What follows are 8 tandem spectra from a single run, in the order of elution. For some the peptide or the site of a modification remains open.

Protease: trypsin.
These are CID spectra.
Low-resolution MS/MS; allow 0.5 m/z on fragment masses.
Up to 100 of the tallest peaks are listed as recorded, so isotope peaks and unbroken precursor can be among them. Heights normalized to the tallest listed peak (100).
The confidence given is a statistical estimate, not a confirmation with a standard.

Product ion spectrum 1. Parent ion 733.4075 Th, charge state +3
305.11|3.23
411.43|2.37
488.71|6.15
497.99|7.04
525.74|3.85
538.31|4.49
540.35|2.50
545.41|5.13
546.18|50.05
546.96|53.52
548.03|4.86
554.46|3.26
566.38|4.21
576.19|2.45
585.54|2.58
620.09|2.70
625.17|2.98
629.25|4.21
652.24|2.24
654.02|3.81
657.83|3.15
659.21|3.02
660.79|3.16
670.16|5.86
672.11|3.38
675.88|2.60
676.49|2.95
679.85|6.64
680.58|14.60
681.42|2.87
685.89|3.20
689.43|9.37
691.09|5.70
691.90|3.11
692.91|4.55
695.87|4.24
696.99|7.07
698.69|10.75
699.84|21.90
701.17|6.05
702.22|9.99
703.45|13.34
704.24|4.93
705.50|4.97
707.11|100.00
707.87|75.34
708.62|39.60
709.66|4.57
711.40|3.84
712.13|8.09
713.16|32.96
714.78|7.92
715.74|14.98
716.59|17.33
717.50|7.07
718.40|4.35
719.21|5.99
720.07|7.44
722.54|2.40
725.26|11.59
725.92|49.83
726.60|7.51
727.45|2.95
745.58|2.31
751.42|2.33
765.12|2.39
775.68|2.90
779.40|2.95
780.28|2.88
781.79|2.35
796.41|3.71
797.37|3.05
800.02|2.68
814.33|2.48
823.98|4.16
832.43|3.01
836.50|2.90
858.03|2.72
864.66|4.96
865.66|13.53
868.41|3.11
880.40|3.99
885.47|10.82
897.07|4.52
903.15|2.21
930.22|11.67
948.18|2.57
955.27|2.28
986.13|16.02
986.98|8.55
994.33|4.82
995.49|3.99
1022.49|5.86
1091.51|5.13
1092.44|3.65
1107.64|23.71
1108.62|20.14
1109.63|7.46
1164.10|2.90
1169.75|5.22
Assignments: 1091.51 y10 | 546.18 y10^2 | 702.22 y13^2 | 986.13 y18^2 | 796.41 b7 | 1107.64 b10 | 1092.44 y10+i | 1108.62 b10+i
Proposed sequence: [Carbamidomethyl]-VALEGLRPTIPPGISPHVC[Carbamidomethyl]K
Reliability: unlikely
Observed mass: 2197.201 Da

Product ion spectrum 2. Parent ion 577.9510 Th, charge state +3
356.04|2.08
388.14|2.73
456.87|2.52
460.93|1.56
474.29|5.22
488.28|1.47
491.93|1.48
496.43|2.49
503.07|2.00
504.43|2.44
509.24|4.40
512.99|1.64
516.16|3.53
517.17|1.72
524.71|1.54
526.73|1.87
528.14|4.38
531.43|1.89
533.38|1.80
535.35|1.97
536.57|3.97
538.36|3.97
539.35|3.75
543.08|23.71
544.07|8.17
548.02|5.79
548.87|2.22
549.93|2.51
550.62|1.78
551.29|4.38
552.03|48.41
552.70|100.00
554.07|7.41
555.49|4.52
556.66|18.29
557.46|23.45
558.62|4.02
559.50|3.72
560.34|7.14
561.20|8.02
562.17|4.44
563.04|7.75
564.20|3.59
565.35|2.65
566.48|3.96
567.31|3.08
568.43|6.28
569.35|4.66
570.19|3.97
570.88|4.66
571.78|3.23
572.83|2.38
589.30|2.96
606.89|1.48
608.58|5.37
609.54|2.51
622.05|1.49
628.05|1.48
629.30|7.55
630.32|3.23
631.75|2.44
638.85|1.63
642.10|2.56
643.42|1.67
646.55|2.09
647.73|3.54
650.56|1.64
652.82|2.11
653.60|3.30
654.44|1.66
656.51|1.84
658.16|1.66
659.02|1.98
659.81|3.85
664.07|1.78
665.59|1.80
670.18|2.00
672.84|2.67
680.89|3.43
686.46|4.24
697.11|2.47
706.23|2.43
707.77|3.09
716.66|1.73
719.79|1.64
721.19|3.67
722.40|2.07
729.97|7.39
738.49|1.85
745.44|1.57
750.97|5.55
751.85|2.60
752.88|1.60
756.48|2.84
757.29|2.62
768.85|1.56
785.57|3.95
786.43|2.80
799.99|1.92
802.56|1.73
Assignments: 388.14 y3 | 629.30 y5 | 552.70 b10^2 | 543.08 b10-18^2 | 630.32 y5+i
Proposed sequence: [Carbamidomethyl]-GDVNDNFQGVLQNVR
Reliability: unlikely
Observed mass: 1730.831 Da

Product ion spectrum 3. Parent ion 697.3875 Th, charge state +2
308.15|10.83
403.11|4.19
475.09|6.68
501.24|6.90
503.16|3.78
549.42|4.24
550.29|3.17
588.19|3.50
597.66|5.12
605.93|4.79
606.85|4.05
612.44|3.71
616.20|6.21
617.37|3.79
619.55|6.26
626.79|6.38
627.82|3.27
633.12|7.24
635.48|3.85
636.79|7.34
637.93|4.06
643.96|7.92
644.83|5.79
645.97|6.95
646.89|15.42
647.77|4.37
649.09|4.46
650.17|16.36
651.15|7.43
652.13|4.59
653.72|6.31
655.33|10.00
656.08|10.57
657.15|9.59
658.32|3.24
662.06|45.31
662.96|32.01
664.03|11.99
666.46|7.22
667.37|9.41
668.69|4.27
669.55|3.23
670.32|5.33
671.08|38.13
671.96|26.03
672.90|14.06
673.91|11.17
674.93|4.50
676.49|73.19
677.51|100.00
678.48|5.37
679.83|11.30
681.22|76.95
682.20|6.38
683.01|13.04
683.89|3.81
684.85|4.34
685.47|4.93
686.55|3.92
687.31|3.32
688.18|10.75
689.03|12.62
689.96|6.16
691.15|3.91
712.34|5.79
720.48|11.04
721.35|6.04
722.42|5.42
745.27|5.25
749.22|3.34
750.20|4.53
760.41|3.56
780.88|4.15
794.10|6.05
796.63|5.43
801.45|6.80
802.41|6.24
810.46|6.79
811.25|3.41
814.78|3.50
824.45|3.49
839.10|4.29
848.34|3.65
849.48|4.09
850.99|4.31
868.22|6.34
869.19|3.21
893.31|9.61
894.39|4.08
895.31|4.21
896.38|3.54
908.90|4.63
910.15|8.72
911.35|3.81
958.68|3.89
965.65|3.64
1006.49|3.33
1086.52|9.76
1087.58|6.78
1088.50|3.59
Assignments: 501.24 y4 | 745.27 y6 | 1086.52 y9 | 308.15 b2 | 893.31 b7 | 1006.49 b8 | 403.11 b3-18 | 760.41 b6-18 | 688.18 parent-18^2 | 894.39 b7+i | 1087.58 y9+i
Proposed sequence: [Carbamidomethyl]-HLLEVEDLLQK
Reliability: unlikely
Also possible: H[Carbamidomethyl]LLEVEDLLQK, unlikely
The peaks do not settle the modification site.
Observed mass: 1392.760 Da

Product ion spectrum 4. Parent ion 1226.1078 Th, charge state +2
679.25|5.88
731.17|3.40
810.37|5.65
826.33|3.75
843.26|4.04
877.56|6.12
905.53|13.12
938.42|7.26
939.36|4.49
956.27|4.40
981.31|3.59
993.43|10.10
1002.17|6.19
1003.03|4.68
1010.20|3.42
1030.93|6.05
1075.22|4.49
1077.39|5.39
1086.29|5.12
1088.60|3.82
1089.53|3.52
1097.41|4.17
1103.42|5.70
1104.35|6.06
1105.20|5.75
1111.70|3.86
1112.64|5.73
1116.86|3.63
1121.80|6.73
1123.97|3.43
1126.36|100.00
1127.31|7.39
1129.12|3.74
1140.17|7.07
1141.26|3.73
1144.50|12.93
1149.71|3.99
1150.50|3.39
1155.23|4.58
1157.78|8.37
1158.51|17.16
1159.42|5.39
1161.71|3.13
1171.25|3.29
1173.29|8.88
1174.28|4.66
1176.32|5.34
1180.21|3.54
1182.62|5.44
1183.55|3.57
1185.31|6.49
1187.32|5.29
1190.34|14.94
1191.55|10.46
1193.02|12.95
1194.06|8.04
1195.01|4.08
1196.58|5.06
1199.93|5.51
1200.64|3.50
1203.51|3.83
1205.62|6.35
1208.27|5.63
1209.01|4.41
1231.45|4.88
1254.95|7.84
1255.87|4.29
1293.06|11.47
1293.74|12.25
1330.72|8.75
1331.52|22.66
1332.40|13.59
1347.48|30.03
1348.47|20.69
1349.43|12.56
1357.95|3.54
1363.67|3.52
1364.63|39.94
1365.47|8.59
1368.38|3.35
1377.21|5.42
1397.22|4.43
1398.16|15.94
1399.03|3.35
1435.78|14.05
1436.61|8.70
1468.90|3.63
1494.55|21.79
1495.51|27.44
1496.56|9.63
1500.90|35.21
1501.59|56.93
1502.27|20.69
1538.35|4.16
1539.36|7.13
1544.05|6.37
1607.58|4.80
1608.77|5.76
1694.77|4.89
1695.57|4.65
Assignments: 877.56 y7 | 1495.51 y13 | 1608.77 y14 | 1200.64 b11 | 1330.72 y12-18 | 1331.52 y12-17 | 826.33 b8-17 | 938.42 b9-18 | 1182.62 b11-18 | 1332.40 y12-17+i | 1496.56 y13+i
Proposed sequence: LIAQAC[Carbamidomethyl]VSIFPDSGN[Deamidated]FNVDNIR
Reliability: unlikely
Also possible: LIAQAC[Carbamidomethyl]VSIFPDSGNFNVDNIR picked at isotope +1, unlikely; LIAQAC[Carbamidomethyl]VSIFPDSGNFN[Deamidated]VDNIR, unlikely
Observed mass: 2450.201 Da

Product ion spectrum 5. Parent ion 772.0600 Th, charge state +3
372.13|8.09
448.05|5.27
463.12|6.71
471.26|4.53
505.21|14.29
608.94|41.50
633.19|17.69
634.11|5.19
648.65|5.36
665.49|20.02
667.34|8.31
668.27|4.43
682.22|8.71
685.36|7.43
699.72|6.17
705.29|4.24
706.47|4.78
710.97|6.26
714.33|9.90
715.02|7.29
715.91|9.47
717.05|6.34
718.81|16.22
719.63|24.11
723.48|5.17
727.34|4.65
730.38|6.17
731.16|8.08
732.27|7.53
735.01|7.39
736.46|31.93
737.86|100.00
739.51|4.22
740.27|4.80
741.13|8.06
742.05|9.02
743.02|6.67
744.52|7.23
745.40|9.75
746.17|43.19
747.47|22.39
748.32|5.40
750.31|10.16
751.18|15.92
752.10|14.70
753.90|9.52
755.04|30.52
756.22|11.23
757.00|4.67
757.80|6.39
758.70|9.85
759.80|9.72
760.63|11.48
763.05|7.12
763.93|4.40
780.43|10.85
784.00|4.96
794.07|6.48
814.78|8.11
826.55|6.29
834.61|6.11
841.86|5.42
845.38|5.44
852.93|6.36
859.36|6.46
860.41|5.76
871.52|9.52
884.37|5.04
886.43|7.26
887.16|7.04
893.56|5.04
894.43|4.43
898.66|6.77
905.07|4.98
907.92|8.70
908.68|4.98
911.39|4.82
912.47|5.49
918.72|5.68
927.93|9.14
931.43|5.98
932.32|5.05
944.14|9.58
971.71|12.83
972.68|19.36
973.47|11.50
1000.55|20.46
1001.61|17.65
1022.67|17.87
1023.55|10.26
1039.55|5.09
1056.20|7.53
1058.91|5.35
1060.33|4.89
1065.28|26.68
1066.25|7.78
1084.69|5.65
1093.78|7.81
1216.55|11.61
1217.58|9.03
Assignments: 372.13 y3 | 931.43 y7 | 715.91 y12^2 | 886.43 y15^2 | 944.14 y16^2 | 1000.55 y17^2 | 1065.28 y18^2 | 884.37 b7 | 907.92 b15^2
Proposed sequence: [Carbamidomethyl]-KELDELVGAIEEHFFQPQK
Reliability: unlikely
Also possible: K[Carbamidomethyl]ELDELVGAIEEHFFQPQK, unlikely; KE[Carbamidomethyl]LDELVGAIEEHFFQPQK, unlikely
The peaks do not settle the modification site.
Observed mass: 2313.158 Da

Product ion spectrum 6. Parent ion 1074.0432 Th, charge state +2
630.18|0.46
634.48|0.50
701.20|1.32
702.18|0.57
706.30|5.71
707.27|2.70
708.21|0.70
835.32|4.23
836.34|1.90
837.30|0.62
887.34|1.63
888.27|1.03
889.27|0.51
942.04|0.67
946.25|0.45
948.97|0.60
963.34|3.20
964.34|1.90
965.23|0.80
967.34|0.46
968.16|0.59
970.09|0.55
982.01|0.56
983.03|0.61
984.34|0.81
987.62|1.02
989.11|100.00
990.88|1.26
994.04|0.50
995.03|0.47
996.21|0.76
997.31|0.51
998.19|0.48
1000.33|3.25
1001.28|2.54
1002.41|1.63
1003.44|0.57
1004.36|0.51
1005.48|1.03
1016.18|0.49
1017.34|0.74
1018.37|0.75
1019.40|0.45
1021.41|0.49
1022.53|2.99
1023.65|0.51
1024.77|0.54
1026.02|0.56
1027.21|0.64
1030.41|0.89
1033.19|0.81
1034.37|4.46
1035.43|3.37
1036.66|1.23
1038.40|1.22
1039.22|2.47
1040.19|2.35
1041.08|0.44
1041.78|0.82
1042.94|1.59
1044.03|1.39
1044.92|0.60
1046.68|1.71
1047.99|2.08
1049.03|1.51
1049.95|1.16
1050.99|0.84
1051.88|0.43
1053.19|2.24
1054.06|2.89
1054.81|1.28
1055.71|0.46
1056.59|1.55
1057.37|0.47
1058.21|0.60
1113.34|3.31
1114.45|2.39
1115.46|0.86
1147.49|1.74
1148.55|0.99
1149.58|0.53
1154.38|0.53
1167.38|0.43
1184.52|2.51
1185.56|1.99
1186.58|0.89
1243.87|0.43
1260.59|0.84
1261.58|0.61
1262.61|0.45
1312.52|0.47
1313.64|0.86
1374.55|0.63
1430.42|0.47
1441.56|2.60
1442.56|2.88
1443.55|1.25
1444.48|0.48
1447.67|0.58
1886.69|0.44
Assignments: 706.30 y6 | 835.32 y7 | 963.34 y8 | 1034.37 y9 | 1000.33 b9 | 1113.34 b10 | 1184.52 b11 | 1441.56 b13 | 707.27 y6+i | 836.34 y7+i | 964.34 y8+i | 1001.28 b9+i | 1035.43 y9+i | 1114.45 b10+i | 1185.56 b11+i | 1442.56 b13+i
Proposed sequence: [Carbamidomethyl]-DASVAEAWLIAQEPYLASR
Reliability: unlikely
Observed mass: 2146.072 Da

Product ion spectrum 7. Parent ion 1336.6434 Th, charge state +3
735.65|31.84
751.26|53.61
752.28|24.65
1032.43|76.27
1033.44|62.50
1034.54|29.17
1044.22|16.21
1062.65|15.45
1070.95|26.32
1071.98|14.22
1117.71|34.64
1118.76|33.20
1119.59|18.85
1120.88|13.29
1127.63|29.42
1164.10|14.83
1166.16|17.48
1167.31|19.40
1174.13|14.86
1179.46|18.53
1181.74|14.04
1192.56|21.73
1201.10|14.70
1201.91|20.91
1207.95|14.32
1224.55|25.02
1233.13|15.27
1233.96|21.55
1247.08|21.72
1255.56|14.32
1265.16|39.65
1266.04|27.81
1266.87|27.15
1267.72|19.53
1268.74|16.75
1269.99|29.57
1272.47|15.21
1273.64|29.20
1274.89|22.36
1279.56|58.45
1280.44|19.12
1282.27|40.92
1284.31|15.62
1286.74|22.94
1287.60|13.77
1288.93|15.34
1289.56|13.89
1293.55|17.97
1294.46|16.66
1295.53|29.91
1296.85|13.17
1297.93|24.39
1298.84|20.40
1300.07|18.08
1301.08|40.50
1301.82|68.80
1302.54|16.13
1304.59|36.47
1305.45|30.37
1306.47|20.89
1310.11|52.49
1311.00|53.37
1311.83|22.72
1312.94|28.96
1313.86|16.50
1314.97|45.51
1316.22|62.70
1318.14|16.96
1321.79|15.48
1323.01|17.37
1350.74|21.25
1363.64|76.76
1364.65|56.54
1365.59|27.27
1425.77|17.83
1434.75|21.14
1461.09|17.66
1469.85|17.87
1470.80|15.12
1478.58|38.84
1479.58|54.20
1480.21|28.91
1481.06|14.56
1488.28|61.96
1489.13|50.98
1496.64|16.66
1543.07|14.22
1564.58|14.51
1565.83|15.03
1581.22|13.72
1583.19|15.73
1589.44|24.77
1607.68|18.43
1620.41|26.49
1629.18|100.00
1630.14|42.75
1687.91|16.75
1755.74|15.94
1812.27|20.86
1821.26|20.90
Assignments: 751.26 y7 | 1032.43 y10 | 1179.46 y11 | 1363.64 y13 | 1478.58 y14 | 1282.27 y34^3 | 1127.63 b19^2 | 1201.10 b20^2 | 1265.16 b21^2 | 1488.28 b25^2 | 1629.18 b28^2 | 1070.95 b18^2 or y29^3 | 752.28 y7+i | 1364.65 y13+i
Proposed sequence: YLNQDYETLRNEC[Carbamidomethyl]LEAGALFQDPSFPALPSSLGYK picked at isotope +1
Reliability: possible
Also possible: YLNQDYETLRNEC[Carbamidomethyl]LEAGALFQ[Deamidated]DPSFPALPSSLGYK, unlikely; YLNQDYETLRN[Deamidated]EC[Carbamidomethyl]LEAGALFQDPSFPALPSSLGYK, unlikely
Observed mass: 4006.908 Da (M+1 peak)

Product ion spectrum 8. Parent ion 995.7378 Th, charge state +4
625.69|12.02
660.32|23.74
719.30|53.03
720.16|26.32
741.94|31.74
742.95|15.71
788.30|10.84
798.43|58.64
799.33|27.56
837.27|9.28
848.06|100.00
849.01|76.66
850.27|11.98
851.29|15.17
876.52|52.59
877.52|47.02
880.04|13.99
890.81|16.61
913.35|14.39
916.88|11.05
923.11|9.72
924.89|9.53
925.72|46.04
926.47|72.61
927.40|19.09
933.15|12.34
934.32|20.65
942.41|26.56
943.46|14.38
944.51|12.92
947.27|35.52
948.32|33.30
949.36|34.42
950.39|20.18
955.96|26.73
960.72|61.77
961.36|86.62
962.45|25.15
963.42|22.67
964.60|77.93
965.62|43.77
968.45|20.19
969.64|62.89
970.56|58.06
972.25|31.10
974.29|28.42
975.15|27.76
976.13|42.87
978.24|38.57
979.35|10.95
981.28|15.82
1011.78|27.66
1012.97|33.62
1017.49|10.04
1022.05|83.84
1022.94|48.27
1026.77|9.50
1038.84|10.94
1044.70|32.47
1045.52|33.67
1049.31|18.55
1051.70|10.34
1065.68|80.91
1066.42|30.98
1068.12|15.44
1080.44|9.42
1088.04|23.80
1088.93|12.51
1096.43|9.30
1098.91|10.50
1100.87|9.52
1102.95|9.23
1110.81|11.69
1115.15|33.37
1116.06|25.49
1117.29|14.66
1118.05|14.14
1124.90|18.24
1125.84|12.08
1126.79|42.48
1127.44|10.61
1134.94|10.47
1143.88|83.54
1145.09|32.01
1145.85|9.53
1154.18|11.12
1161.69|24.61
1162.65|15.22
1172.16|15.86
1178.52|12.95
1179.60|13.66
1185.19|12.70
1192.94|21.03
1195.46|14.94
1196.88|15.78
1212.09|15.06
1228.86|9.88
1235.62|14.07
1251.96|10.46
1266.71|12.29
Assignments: no ion series assigned
Proposed sequence: none found
Observed mass: 3978.922 Da